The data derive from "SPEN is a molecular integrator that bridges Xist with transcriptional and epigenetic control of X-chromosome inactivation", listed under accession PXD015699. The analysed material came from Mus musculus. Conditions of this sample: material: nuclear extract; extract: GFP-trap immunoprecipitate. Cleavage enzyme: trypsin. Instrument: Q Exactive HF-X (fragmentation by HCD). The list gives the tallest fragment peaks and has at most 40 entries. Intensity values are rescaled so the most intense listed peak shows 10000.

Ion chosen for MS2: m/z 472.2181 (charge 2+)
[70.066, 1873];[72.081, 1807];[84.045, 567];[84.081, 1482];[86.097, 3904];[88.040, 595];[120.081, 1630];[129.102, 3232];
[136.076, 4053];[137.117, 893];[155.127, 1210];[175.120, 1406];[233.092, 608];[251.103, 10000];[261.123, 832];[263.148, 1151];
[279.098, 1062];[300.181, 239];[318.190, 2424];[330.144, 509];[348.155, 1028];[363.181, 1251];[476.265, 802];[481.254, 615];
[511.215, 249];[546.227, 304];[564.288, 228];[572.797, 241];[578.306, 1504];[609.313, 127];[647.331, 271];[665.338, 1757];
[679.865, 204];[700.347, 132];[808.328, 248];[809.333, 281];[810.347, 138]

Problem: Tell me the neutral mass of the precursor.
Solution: Taking the proton mass 1.00728 off the m/z and then multiplying by 2 gives 942.422 Da.

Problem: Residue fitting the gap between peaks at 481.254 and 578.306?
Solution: gap=97.052; residue=proline (P); residue mass=97.053

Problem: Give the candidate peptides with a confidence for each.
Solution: DYSPYYK[Label:13C(6)15N(2)]
Est. probability: 99%

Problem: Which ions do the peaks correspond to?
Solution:
imm P 70.066
a1 88.040
imm Y 136.076
y1-H2O 137.117
y1 155.127
a2 251.103
int PY 261.123
b2 279.098
y2-H2O 300.181
y2 318.190
int YSP-H2O 330.144
int YSP 348.155
y3 481.254
int YSPY 511.215
y4 578.306
y5-H2O 647.331
y5 665.338

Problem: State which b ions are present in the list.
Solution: b2.

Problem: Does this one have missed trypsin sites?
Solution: Zero.

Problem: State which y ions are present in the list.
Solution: y1, y2, y3, y4 and y5.

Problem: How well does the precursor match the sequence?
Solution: +0.2 ppm, based on a calculated m/z of 472.2180.